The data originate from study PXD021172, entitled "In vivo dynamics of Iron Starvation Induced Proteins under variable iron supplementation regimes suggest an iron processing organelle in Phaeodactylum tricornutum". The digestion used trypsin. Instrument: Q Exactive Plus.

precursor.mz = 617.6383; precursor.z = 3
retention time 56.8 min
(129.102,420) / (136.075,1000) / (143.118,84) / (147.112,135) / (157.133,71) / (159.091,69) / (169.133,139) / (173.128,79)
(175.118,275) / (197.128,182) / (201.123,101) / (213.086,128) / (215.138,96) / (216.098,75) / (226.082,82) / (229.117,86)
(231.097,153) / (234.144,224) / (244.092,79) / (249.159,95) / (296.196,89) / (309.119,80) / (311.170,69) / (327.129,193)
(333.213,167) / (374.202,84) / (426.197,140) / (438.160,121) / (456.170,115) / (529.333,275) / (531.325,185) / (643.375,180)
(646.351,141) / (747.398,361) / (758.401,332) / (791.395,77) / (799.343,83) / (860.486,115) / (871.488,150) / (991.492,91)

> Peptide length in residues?
A total of 16 residues.

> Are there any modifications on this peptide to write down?
No.

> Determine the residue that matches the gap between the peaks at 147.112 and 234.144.
The difference is 87.032, which corresponds to serine (S), residue mass 87.032.

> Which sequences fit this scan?
ENTELTEYLDNPVVSK (prob. 0.99)

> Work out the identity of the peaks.
129.102: y1-H2O+ | 136.075: immonium Y | 147.112: y1+ | 169.133: int(PV-CO) | 197.128: int(PV) | 201.123: int(LD-CO) | 213.086: int(TE-H2O) | 215.138: int(LT) | 216.098: a2+ | 226.082: b2-H2O+ | 229.117: int(LD) | 231.097: int(TE) | 234.144: y2+ | 244.092: b2+ | 296.196: int(PVV) | 311.170: int(NPV) | 327.129: b3-H2O+ | 333.213: y3+ | 426.197: int(DNPV) | 456.170: b4-H2O+ | 529.333: y5+ | 643.375: y6+ | 758.401: y7+ | 799.343: b7-H2O+ | 871.488: y8+

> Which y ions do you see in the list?
y1, y2, y3, y5, y6, y7 and y8.

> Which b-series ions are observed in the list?
b2.